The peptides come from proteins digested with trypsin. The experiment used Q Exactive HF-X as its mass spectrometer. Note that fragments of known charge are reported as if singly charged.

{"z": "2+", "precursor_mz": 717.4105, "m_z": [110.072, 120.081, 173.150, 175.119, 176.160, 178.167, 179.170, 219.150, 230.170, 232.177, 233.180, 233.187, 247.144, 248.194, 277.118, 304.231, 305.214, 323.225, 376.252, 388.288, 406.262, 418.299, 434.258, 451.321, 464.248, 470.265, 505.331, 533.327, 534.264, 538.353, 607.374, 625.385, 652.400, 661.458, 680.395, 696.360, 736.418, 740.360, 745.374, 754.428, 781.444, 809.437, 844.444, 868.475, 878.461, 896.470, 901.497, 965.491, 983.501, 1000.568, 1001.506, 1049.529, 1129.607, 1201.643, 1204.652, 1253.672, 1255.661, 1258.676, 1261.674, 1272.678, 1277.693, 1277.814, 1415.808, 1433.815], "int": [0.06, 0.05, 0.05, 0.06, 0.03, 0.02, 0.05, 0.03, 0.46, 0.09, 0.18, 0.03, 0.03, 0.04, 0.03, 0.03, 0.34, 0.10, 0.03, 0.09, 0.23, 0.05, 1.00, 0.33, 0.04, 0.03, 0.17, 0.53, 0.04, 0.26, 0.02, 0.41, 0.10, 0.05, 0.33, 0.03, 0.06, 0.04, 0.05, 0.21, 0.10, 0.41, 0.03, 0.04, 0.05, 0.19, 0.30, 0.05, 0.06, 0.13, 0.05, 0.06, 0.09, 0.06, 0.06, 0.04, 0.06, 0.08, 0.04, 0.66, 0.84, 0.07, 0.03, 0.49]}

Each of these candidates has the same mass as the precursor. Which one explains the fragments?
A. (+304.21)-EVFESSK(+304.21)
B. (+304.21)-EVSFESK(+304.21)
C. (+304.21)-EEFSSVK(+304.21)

Best fit: A

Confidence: near certain
Fragment assignments: y1 = 451.321; y2 = 538.353; y3 = 625.385; y4 = 754.428; y5 = 901.497; y6 = 1000.568; b1 = 434.258; b2 = 533.327; b3 = 680.395; b4 = 809.437; b5 = 896.470; b6 = 983.501; y3-H2O = 607.374; y4-H2O = 736.418; b5-H2O = 878.461; b6-H2O = 965.491; a1 = 406.262; a2 = 505.331; a3 = 652.400; a4 = 781.444; a5 = 868.475; precursor = 1433.815; VF-CO internal = 219.150; VF internal = 247.144; FE internal = 277.118; immonium F = 120.081; whole tag = 305.214